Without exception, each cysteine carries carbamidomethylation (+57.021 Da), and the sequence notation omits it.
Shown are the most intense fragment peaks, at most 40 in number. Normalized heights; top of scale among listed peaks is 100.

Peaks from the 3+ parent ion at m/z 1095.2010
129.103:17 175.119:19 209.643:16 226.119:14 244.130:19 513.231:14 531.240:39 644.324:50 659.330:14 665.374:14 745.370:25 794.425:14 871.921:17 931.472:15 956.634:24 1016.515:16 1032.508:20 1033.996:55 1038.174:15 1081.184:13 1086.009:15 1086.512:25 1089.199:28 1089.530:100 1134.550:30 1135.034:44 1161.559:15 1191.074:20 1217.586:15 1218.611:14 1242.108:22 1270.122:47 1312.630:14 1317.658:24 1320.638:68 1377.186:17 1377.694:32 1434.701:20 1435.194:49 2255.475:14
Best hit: ATDKDITGTLSNPEVFNYGVETHEAYKQR
How sure: confident, 99%
Alternatives: none found
Modifications: none
Molecular formula: C143H219N39O50
Monoisotopic mass: 3282.5793 Da
Explained intensity: 77%
Cleavages seen: 14 of 28
Residues whose order the peaks leave open: A1-K4, G8-T9, S11-N12, P13-Y18, G19-V20, A25-Q28
Ions assigned:
129.103 17 ?
175.119 19 y1
209.643 16 ?
226.119 14 ?
244.130 19 internal DK
513.231 14 b5-H2O
531.240 39 b5
644.324 50 b6
659.330 14 y11²⁺
665.374 14 y5
745.370 25 b7
794.425 14 y6
871.921 17 ?
931.472 15 y7
956.634 24 ?
1016.515 16 b10
1032.508 20 y8
1033.996 55 y17²⁺
1038.174 15 ?
1081.184 13 ?
1086.009 15 ?
1086.512 25 b11-NH3
1089.199 28 prec-H2O³⁺
1089.530 100 prec-NH3³⁺
1134.550 30 y19²⁺
1135.034 44 ?
1161.559 15 y9
1191.074 20 y20²⁺
1217.586 15 b12
1218.611 14 ?
1242.108 22 ?
1270.122 47 y22²⁺
1312.630 14 ?
1317.658 24 y11
1320.638 68 y23²⁺
1377.186 17 y24²⁺
1377.694 32 y24²⁺ isotope
1434.701 20 y25²⁺
1435.194 49 y25²⁺ isotope
2255.475 14 ?

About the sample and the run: The sample comes from Homo sapiens. Sample conditions: material: cultured breast cancer cells. Proteolysis was carried out with trypsin. The experiment used HCD for fragmentation.